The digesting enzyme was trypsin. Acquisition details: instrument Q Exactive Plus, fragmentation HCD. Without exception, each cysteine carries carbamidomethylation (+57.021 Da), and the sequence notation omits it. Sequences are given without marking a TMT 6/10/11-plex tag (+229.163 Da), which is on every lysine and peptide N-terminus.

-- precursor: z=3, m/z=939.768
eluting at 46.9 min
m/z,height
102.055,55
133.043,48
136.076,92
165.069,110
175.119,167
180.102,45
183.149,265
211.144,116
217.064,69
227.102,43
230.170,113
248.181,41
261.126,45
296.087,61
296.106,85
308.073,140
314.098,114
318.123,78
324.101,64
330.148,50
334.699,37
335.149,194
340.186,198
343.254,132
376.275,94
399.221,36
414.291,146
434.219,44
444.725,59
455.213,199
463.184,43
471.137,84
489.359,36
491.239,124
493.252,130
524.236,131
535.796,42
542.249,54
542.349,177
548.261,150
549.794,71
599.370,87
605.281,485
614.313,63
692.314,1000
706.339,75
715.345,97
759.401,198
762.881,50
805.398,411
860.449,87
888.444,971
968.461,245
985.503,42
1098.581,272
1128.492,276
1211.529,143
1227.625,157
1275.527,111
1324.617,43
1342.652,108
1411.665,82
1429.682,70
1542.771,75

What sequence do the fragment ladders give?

With m/z 939.768 and charge 3+, the precursor has a neutral mass of 2816.282 Da.

y series, C-terminal end first, starting from the mass of water plus a proton (19.018):
y1 175.119: +156.101 = R
y2 335.149: +160.030 = C(+57.02)
y3 434.219: +99.070 = V
y4 491.239: +57.020 = G
y5 548.261: +57.022 = G
y6 605.281: +57.020 = G
y7 692.314: +87.033 = S
y8 805.398: +113.084 = L/I
y9 968.461: +163.063 = Y
y10 1128.492: +160.031 = C(+57.02)
y11 1275.527: +147.035 = M(+15.99)
Gap between the last y ion and the whole peptide (MH+): 1541.76 = an open gap

From the N-terminus, the b series, with one proton (1.007) as its origin:
b1 343.254: +342.247 = L/I with the terminal +229.16
b2 414.291: +71.037 = A
b3 542.349: +128.058 = Q
b4 599.370: +57.021 = G
b5 759.401: +160.031 = C(+57.02)
b6 888.444: +129.043 = E
b7 985.503: +97.059 = P
b8 1098.581: +113.078 = L/I
b9 1227.625: +129.044 = E
b10 1342.652: +115.027 = D
b11 1429.682: +87.030 = S
b12 1542.771: +113.089 = L/I

It matches IAQGCEPIEDSLM[+15.9949]CYISGGGVCR, which is 2816.280 Da by calculation. Telling L from I takes more than these masses.

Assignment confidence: very high, 99%
Identified fragments: 692.314 is y7 | 888.444 is b6 | 605.281 is y6 | 805.398 is y8 | 1128.492 is y10 | 1098.581 is b8 | 183.149 is int(PI-CO) | 968.461 is y9 | 455.213 is int(PIED) | 759.401 is b5 | 340.186 is int(EPI) | 335.149 is y2 | 542.349 is b3 | 175.119 is y1 | 1227.625 is b9 | 548.261 is y5 | 414.291 is b2 | 1211.529 is y11-CH4SO | 308.073 is int(M[+15.9949]C) | 343.254 is b1 | 491.239 is y4 | 211.144 is int(PI) | 230.170 is whole tag | 1275.527 is y11 | 1342.652 is b10 | 136.076 is immonium Y | 860.449 is a6 | 599.370 is b4 | 296.106 is int(CY-CO) | 471.137 is int(M[+15.9949]CY) | 1411.665 is b11-H2O | 318.123 is y2-NH3 | 1542.771 is b12 | 1429.682 is b11 | 324.101 is int(CY) | 102.055 is immonium E | 542.249 is int(PIEDS) | 133.043 is immonium C(cam) | 261.126 is int(LM[+15.9949]) | 434.219 is y3 | 227.102 is int(EP) | 463.184 is int(DSLM[+15.9949]) | 1324.617 is y12-CH4SO | 985.503 is b7